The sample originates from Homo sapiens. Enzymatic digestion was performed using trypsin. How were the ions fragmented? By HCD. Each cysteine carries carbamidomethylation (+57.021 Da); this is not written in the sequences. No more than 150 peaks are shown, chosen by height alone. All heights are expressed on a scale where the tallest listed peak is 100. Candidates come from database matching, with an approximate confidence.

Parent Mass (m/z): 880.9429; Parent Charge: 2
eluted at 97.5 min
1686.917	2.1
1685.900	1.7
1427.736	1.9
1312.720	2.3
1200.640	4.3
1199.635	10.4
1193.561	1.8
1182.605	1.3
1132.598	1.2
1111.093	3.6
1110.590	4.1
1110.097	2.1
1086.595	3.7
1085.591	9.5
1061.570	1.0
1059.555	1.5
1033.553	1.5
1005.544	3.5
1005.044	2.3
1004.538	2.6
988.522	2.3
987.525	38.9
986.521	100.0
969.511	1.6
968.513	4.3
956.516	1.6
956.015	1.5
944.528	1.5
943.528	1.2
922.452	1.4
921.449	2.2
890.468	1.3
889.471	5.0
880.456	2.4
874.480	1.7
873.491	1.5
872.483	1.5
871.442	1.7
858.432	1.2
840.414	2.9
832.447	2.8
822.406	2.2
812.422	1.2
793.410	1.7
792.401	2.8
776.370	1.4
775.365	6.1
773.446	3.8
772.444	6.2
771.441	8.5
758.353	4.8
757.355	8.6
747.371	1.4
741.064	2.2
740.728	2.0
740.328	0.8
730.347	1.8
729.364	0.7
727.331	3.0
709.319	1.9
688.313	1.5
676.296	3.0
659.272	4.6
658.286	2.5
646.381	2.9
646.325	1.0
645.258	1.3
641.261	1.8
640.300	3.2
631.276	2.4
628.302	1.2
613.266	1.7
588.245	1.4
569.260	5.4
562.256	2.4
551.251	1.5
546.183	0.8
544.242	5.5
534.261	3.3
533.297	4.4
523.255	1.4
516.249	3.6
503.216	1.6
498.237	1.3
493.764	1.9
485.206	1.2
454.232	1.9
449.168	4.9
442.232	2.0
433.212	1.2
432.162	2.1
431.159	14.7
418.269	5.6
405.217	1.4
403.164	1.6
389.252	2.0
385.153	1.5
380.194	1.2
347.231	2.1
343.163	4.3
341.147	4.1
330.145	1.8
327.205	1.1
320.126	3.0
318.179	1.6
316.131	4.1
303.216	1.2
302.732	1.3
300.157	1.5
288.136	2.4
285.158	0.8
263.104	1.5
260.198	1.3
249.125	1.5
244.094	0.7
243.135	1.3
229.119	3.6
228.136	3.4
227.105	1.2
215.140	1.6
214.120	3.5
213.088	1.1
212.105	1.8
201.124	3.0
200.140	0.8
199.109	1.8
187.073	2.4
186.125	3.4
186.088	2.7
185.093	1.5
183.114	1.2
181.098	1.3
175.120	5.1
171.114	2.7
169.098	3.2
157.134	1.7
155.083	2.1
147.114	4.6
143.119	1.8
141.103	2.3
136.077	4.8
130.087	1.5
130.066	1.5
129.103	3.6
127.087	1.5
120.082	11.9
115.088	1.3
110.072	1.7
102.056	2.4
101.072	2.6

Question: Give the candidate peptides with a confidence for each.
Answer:
  Q[Deamidated]GFDLNVPGGEIDASLK (99%)

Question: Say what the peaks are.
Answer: 102.056 = a1, 120.082 = immonium F, 127.087 = int. PG-CO, 129.103 = y1-H2O, 130.087 = y1-NH3, 147.114 = y1, 155.083 = int. PG, 183.114 = int. SL-H2O, 186.125 = int. NV-CO, 187.073 = b2, 200.140 = int. LN-CO, 201.124 = int. SL, 212.105 = int. PGG, 214.120 = int. NV, 215.140 = int. EI-CO, 228.136 = int. LN, 229.119 = int. DL, 243.135 = int. EI, 244.094 = int. GGE, 260.198 = y2, 263.104 = int. FD, 300.157 = int. GEI, 316.131 = b3-H2O, 320.126 = int. GFD, 327.205 = int. LNV, 341.147 = int. PGGE, 343.163 = int. DLN, 347.231 = y3, 418.269 = y4, 431.159 = b4-H2O, 432.162 = b4-H2O 13C, 433.212 = int. GFDL, 442.232 = int. DLNV, 449.168 = b4, 454.232 = int. PGGEI, 493.764 = y10++, 533.297 = y5, 534.261 = a5, 544.242 = b5-H2O, 562.256 = b5, 569.260 = int. PGGEID, 646.381 = y6, 658.286 = b6-H2O, 659.272 = b6-NH3, 676.296 = b6, 747.371 = a7, 757.355 = b7-H2O, 758.353 = b7-H2O 13C, 775.365 = b7, 776.370 = b7 13C, 832.447 = y8, 889.471 = y9, 890.468 = y9 13C, 968.513 = y10-H2O, 969.511 = y10-H2O 13C, 986.521 = y10, 987.525 = y10 13C, 988.522 = y10 13C2, 1085.591 = y11, 1086.595 = y11 13C, 1182.605 = y12-NH3, 1199.635 = y12, 1200.640 = y12 13C, 1312.720 = y13, 1427.736 = y14

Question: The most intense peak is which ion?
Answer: The peak at m/z 986.521 is y10: the last 10 residues (PGGEIDASLK), charge 1+.